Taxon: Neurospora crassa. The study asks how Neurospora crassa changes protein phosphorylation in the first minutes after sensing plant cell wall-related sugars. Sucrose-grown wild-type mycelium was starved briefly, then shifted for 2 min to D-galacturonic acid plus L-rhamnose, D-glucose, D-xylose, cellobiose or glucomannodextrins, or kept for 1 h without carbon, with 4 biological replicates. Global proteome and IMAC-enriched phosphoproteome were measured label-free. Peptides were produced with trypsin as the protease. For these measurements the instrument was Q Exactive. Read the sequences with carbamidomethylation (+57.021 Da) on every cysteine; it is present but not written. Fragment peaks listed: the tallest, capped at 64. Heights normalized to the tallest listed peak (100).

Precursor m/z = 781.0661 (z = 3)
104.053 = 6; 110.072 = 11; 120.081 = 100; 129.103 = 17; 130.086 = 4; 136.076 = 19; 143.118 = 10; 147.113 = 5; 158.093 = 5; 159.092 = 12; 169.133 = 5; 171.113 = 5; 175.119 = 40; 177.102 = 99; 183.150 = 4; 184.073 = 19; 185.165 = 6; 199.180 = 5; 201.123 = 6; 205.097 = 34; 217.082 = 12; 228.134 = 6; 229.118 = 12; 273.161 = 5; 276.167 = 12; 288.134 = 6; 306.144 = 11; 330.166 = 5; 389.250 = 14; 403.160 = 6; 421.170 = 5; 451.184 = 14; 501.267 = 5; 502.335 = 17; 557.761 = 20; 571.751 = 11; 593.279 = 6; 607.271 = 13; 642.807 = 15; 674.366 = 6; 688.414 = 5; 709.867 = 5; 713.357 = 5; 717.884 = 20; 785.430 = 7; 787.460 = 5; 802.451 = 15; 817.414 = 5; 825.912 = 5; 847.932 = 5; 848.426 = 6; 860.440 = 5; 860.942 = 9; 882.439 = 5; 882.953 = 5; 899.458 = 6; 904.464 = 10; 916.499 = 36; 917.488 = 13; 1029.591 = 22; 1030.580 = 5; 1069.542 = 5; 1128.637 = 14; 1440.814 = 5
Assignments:
y1: 175.119
y2: 276.167
y3: 389.250
y4: 502.335
y5: 688.414
y6: 802.451
y7: 916.499
y8: 1029.591
y9: 1128.637
y13: 1440.814
y15(2+): 847.932
y16(2+): 904.464
b2: 205.097
b3: 306.144
b4: 421.170
y1-NH3: 158.093
y6-NH3: 785.430
b3-H2O: 288.134
b4-H2O: 403.160
a2: 177.102
GL-CO internal: 143.118
GL internal: 171.113
DL-CO internal: 201.123
TD internal: 217.082
LN internal: 228.134
DL internal: 229.118
TDL internal: 330.166
Imm-F: 120.081
Imm-W: 159.092
y15(2+) 13C: 848.426
Match: GFTDLLTDAGLAVLNNWLLTR with a calcium ion in place of two protons (+37.947 Da); the site is not settled (confidence 90%)
Protein's organism: Neurospora crassa
Observed mass: 2340.176 Da